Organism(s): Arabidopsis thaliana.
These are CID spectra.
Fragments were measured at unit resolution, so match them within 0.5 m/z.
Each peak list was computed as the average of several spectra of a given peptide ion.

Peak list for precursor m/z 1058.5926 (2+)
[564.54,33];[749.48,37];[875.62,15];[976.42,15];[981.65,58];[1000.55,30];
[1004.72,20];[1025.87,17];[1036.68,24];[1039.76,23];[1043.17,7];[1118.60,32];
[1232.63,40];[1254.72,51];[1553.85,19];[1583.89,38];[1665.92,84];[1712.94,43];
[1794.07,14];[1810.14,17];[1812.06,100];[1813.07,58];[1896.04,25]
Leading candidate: [iTRAQ8plex]-VESELSSVC[Carbamidomethyl]SGILK[iTRAQ8plex] (very high)
Modified residues: an iTRAQ 8-plex tag on the N-terminus, carbamidomethylation on C9 and an iTRAQ 8-plex tag on K14
Molecular formula: C77[13C]14H158N22[15N]2O30S
Theoretical neutral mass: 2115.1707 Da
Cleavages seen: 8 of 13
Species: Arabidopsis thaliana
Residues whose order the peaks leave open: S3-E4, C9-I12
Fragment ions:
564.54	y2+
981.65	y6+
1254.72	y9+
1583.89	y12+
1712.94	y13+
749.48	b4+
1036.68	b7+
1665.92	b13+